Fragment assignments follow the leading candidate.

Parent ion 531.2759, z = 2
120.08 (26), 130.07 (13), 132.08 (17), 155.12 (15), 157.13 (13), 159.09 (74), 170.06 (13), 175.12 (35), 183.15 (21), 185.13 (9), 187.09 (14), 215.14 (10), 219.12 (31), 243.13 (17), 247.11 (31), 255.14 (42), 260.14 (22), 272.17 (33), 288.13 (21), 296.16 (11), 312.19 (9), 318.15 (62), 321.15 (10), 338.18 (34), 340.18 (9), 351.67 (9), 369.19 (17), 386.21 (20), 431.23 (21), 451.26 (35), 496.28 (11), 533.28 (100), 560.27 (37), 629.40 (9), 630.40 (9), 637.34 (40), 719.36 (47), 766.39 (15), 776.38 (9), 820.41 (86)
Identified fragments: 175.12 [y1] | 338.18 [y2] | 451.26 [y3] | 637.34 [y4] | 766.39 [y5] | 296.16 [b3] | 321.15 [y2-NH3] | 431.23 [y6-H2O(2+)] | 159.09 [imm. W]
Match: (-17.03)-QALEWIYR, 0.99
Chemical formula: C51H72N12O13; Calculated mass: 1060.5342 Da; Bond coverage: 5 of 7; Precursor neutral mass: 1060.537 Da; Stretches of unproven order: Q1-L3

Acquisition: Digest: trypsin. Precursors were fragmented using HCD; instrument: Q Exactive.